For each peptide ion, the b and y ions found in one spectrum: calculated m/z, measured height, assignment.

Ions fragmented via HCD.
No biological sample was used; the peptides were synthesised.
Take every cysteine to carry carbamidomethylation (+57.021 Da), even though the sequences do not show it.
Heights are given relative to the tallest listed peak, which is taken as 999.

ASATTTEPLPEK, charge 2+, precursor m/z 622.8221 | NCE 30
147.113 130 y1
159.076 370 b2
230.114 60 b3
331.161 240 b4
373.208 999 y3
583.345 669 y5
712.388 240 y6
813.435 799 y7
914.483 919 y8
1015.531 649 y9
1086.568 340 y10

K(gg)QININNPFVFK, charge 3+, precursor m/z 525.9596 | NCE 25
147.113 100 y1
197.128 20 y3 2+
294.181 190 y2
299.669 80 b4 2+
319.189 350 y5 2+
356.211 20 b5 2+
371.204 140 b2
376.211 80 y6 2+
393.250 110 y3
413.233 120 b6 2+
433.232 40 y7 2+
470.254 190 b7 2+
484.288 160 b3
489.774 30 y8 2+
540.318 100 y4
598.331 739 b4
637.371 999 y5
711.415 420 b5
751.414 559 y6
825.458 210 b6
865.457 350 y7
939.501 90 b7
978.541 50 y8

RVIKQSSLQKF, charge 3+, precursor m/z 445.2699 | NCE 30
166.086 649 y1
249.182 20 b4 2+
256.177 120 b2
294.181 430 y2
313.211 370 b5 2+
356.727 170 b6 2+
369.261 879 b3
400.243 80 b7 2+
422.240 140 y3
456.785 200 b8 2+
497.356 999 b4
520.814 270 b9 2+
535.324 100 y4
584.862 280 b10 2+
622.356 160 y5
625.414 120 b5
709.388 380 y6
712.446 30 b6
799.478 40 b7
912.562 130 b8
1040.621 110 b9

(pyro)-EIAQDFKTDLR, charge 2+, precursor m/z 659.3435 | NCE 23
175.119 40 y1
288.203 999 y2
296.160 30 b3
390.224 20 y6 2+
403.230 30 y3
424.219 30 b4
447.738 20 y7 2+
504.278 90 y4
511.767 50 y8 2+
539.246 110 b5
547.285 90 y9 2+
632.373 70 y5
686.314 30 b6
779.441 110 y6
894.468 70 y7
915.457 10 b8
1030.484 569 b9
1143.568 10 b10

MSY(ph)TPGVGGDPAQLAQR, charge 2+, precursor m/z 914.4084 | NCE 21
175.119 70 y1
303.178 80 y2
374.215 140 y3
462.109 160 b3
487.299 110 y4
563.157 959 b4
615.357 60 y5
633.333 559 y13 2+
683.857 160 y14 2+
717.231 50 b6
783.447 529 y7
805.372 110 y15 2+
816.300 519 b7
848.888 50 y16 2+
873.321 80 b8
898.474 20 y8
930.343 40 b9
955.496 120 y9
1012.517 909 y10
1045.370 280 b10
1111.585 60 y11
1168.607 80 y12
1213.459 40 b12
1265.660 999 y13
1341.518 40 b13
1366.707 90 y14
1454.602 90 b14
1525.639 30 b15
1653.698 50 b16

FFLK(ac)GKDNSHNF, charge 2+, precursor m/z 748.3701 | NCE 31
295.144 959 b2
408.228 140 b3
417.188 130 y3
544.760 290 y9 2+
601.302 450 y10 2+
665.831 350 b11 2+
674.836 480 y11 2+
733.290 150 y6
918.406 999 y8
1088.512 509 y9
1201.596 529 y10

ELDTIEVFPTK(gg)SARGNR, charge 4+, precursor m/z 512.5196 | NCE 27
243.134 60 b2
367.535 190 y9 3+
416.558 80 y10 3+
451.749 10 y7 2+
459.209 50 b4
492.595 10 y12 3+
502.273 70 y8 2+
530.290 40 y13 3+
550.800 999 y9 2+
563.973 10 y14 3+
572.293 20 b5
602.315 20 y15 3+
624.334 350 y10 2+
673.868 220 y11 2+
701.335 50 b6
738.389 270 y12 2+
794.931 30 y13 2+
800.404 40 b7

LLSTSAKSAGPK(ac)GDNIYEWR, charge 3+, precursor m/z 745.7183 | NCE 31
175.119 230 y1
227.175 579 b2
361.198 350 y2
490.241 180 y3
653.304 569 y4
660.323 290 y10 2+
766.388 110 y5
831.915 260 y14 2+
859.488 90 b9
867.434 100 y15 2+
880.431 410 y6
910.950 430 y16 2+
916.510 210 b10
961.474 240 y17 2+
995.458 110 y7
1004.990 999 y18 2+
1052.480 859 y8
1061.532 110 y19 2+
1222.585 160 y9
1319.638 390 y10
1376.659 549 y11
1447.696 300 y12
1534.729 380 y13

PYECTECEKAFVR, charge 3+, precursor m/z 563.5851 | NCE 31
175.119 210 y1
261.123 260 b2
274.187 70 y2
310.698 50 y5 2+
390.166 120 b3
421.256 180 y3
455.234 130 y7 2+
492.293 420 y4
519.755 70 y8 2+
550.197 40 b4
570.279 200 y9 2+
620.388 240 y5
634.750 30 b10 2+
650.295 709 y10 2+
714.816 919 y11 2+
749.430 140 y6
780.287 50 b6
796.348 999 y12 2+
909.461 220 y7
940.318 20 b7
1038.504 130 y8
1069.360 20 b8
1139.551 150 y9
1299.582 80 y10

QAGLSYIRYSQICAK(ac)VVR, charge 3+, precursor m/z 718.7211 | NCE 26
175.119 30 y1
200.103 120 b2
257.124 20 b3
274.187 20 y2
387.718 20 y6 2+
444.260 40 y7 2+
543.361 60 y4
614.398 90 y5
711.388 150 y11 2+
767.930 210 y12 2+
774.429 300 y6
849.461 380 y13 2+
887.513 120 y7
892.977 999 y14 2+
949.519 100 y15 2+
978.030 949 y16 2+
1013.549 180 y17 2+
1102.604 20 y9